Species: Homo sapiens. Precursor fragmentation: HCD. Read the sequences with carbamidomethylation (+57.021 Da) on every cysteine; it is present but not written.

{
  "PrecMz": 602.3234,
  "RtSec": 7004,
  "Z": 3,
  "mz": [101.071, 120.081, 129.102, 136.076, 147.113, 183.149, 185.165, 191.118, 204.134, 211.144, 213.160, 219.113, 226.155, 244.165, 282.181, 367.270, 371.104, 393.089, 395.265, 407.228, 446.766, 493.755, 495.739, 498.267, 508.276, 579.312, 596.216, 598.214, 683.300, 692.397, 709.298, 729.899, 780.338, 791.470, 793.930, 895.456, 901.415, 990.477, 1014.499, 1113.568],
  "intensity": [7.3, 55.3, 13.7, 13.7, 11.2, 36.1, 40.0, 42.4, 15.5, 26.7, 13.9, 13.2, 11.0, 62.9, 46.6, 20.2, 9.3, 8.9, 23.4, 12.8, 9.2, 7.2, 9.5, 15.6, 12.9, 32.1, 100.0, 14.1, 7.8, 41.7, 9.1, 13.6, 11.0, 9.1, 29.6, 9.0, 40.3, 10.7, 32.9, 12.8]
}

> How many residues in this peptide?
Peptide length = 16 residues.

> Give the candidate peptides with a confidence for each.
1. AFQARPDDLVIATYPK | 99%

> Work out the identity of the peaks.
{"147.113": "y1 +K", "244.165": "y2 +P", "407.228": "y3 +Y", "508.276": "y4 +T", "579.312": "y5 +A", "692.397": "y6 +I", "791.470": "y7 +V", "729.899": "y13(2+)", "793.930": "y14(2+) +Q", "219.113": "b2 +AF", "901.415": "b8", "1014.499": "b9 +L", "1113.568": "b10 +V", "129.102": "y1-H2O", "226.155": "y2-H2O", "191.118": "a2", "185.165": "internal LV-CO", "213.160": "internal LV", "101.071": "imm. Q", "120.081": "imm. F", "136.076": "imm. Y"}

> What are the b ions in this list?
b2, b8, b9 and b10.